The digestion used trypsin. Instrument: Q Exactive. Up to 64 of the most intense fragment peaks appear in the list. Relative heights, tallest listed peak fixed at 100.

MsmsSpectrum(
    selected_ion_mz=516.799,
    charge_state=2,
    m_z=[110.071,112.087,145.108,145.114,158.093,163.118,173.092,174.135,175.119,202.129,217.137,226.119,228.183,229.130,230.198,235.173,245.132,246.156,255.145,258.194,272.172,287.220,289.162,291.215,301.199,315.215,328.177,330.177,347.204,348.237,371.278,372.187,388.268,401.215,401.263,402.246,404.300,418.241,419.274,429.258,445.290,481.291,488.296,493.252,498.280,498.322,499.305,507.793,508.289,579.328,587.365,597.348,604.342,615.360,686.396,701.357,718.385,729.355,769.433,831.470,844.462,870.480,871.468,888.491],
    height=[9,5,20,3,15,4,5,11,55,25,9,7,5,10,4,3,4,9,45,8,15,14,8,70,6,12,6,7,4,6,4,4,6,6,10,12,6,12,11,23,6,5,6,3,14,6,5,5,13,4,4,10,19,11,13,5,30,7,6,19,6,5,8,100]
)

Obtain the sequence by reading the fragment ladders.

For precursor m/z 516.799 and charge 2+: neutral mass 1031.583 Da.

y ions, from the C-terminus, starting at water plus a proton (19.018):
y1 175.119: +156.101 = R
y2 246.156: +71.037 = A
y3 347.204: +101.048 = T
y4 418.241: +71.037 = A
y6 604.342: +186.101 = a gap that fits S + V (order open)
y7 718.385: +114.043 = N
y8 831.470: +113.085 = L/I
Final y -> MH+: 201.12 = G with the terminal +144.10

b ladder from the N-terminus, baseline proton = 1.007:
b1 202.129: +201.122 = G with the terminal +144.10
b2 315.215: +113.086 = L/I
b3 429.258: +114.043 = N
b5 615.360: +186.102 = a gap that fits S + V (order open)
b6 686.396: +71.036 = A
Taking water and the last b ion from MH+ leaves 328.18 = residues left unassigned

Together the steps give (+144.10)-GLN[186.102 Da]ATAR, with each open stretch written as its mass. L is written for L/I.

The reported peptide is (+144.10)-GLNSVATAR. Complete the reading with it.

SV weighs 186.100, for the gap of 186.102.
Whole peptide: calculated 1031.585 Da, measured 1031.583.

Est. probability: 99%
Fragment matches:
112.087 imm. R-NH3
145.108 whole tag
158.093 y1-NH3
173.092 internal-AT
174.135 a1
175.119 y1
202.129 b1
229.130 y2-NH3
246.156 y2
287.220 a2
315.215 b2
330.177 y3-NH3
347.204 y3
372.187 internal-NSVA
401.215 y4-NH3
401.263 a3
418.241 y4
429.258 b3
498.280 b4-H2O
507.793 precursor-H2O++
508.289 precursor-NH3++
587.365 a5
597.348 b5-H2O
604.342 y6
615.360 b5
686.396 b6
701.357 y7-NH3
718.385 y7
769.433 b7-H2O
831.470 y8